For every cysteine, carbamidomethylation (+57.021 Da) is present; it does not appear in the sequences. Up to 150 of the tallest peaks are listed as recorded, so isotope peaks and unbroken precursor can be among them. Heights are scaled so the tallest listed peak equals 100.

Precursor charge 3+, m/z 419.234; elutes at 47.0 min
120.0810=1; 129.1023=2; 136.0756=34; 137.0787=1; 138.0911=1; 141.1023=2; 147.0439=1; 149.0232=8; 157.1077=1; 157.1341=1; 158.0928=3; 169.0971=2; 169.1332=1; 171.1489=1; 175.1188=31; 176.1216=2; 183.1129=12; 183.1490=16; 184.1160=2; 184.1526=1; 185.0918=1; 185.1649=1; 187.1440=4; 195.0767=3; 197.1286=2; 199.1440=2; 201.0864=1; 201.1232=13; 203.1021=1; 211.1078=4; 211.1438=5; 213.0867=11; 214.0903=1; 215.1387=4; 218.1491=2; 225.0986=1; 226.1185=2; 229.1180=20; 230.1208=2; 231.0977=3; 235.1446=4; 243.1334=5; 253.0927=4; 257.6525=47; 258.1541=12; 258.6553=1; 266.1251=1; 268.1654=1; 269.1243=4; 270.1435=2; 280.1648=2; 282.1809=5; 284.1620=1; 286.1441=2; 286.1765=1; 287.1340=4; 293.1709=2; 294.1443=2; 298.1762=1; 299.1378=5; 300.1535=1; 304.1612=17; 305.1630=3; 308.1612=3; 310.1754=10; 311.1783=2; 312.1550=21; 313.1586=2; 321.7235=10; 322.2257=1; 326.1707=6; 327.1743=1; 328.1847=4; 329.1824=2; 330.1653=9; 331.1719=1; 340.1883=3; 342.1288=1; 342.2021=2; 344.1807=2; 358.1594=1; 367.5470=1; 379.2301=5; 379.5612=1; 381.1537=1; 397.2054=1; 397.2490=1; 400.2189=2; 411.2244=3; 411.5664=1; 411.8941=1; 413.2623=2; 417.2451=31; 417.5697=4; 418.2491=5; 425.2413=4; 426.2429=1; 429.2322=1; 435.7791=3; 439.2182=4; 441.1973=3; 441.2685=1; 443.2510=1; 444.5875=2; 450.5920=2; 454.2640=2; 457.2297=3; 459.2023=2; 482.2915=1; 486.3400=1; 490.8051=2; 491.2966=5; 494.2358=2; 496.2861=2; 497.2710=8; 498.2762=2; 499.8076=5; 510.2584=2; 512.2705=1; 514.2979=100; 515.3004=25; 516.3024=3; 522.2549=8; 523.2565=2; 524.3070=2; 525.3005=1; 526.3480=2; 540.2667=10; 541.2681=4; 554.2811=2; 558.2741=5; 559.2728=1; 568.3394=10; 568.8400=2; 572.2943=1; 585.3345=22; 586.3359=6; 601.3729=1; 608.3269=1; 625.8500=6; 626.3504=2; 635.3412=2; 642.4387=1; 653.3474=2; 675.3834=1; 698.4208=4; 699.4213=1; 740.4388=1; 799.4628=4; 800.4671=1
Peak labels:
  175.1188 y1+
  304.1612 y2+
  417.2451 y3+
  514.2979 y4+
  257.6525 y4++
  585.3345 y5+
  293.1709 y5++
  698.4208 y6+
  799.4628 y7+
  229.1180 b2+
  328.1847 b3+
  457.2297 b4+
  558.2741 b5+
  157.1077 y1-H2O+
  158.0928 y1-NH3+
  287.1340 y2-NH3+
  400.2189 y3-NH3+
  496.2861 y4-H2O+
  497.2710 y4-NH3+
  284.1620 y5-H2O++
  211.1078 b2-H2O+
  310.1754 b3-H2O+
  439.2182 b4-H2O+
  540.2667 b5-H2O+
  653.3474 b6-H2O+
  201.1232 a2+
  429.2322 a4+
  141.1023 internal AP-CO
  169.0971 internal AP
  171.1489 internal VV-CO
  183.1490 internal PI-CO
  187.1440 internal TL-CO
  197.1286 internal TL-H2O
  199.1440 internal VV
  203.1021 internal ET-CO
  211.1438 internal PI
  213.0867 internal ET-H2O
  215.1387 internal TL
  231.0977 internal ET
  243.1334 internal IE
  268.1654 internal TLA-H2O
  282.1809 internal LAP
  286.1765 internal TLA
  312.1550 internal VET-H2O
  326.1707 internal ETL-H2O
  330.1653 internal VET
  340.1883 internal PIE
  344.1807 internal ETL
  411.2244 internal APIE
  443.2510 internal VETL
  176.1216 y1+ 13C
  184.1526 internal PI-CO 13C
  214.0903 internal ET-H2O 13C
  230.1208 b2+ 13C
  258.1541 y4++ 13C
  258.6553 y4++ 13C2
  305.1630 y2+ 13C
  311.1783 b3-H2O+ 13C
  313.1586 internal VET-H2O 13C
  327.1743 internal ETL-H2O 13C
  329.1824 b3+ 13C
  331.1719 internal VET 13C
  418.2491 y3+ 13C
  498.2762 y4-NH3+ 13C
  515.3004 y4+ 13C
  516.3024 y4+ 13C2
  541.2681 b5-H2O+ 13C
  559.2728 b5+ 13C
  586.3359 y5+ 13C
  699.4213 y6+ 13C
  800.4671 y7+ 13C
Match: EVVETLAPIER
Match confidence: 0.99
PTMs: none
Molecular formula: C55H94N14O19
Theoretical neutral mass: 1254.6820 Da
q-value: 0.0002
Measured neutral mass: 1254.680 Da
Stretches of unproven order: E1-V2

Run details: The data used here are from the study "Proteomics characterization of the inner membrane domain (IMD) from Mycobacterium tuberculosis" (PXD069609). The material is from Mycobacterium tuberculosis TBR27. Membrane domains of Mycobacterium tuberculosis were separated by sucrose density gradient into the inner membrane domain (IMD) and the conventional plasma membrane-cell wall fraction (PM-CW). Proteomes were compared in biological triplicates. A separate IP experiment used PyrD-HA to purify IMD vesicles, with wild-type as negative control. The sample: material: inner membrane domain fraction; medium: Middlebrook 7H9 with OADC. Protease: trypsin. The experiment used Q Exactive as its mass spectrometer.